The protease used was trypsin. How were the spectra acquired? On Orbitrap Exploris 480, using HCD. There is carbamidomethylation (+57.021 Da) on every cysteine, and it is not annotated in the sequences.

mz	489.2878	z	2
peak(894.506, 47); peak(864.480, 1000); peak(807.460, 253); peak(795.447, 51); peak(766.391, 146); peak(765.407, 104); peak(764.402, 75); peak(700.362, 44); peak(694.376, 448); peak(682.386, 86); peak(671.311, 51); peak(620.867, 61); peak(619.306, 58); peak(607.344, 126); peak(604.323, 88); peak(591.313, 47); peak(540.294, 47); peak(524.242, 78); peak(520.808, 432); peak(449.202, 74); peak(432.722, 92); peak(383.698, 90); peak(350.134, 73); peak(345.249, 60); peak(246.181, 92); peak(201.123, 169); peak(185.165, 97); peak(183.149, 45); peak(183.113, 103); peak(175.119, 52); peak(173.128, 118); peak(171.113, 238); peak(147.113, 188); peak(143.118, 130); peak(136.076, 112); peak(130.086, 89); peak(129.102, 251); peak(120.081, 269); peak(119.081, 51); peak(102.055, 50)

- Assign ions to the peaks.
  147.113 = y1; 246.181 = y2; 345.249 = y3; 607.344 = y5; 694.376 = y6; 807.460 = y7; 864.480 = y8; 171.113 = b2; 129.102 = y1-18; 130.086 = y1-17; 143.118 = a2; 173.128 = int LS-28; 183.113 = int LS-18; 201.123 = int LS; 350.134 = int SFD; 449.202 = int SFDV; 120.081 = immonium F

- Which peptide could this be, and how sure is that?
    IGLSFDVVK (near certain, 99%)

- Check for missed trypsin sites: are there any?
  It has none.

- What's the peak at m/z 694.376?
  m/z 694.376 corresponds to y6, i.e. the last 6 residues (SFDVVK), charge 1+.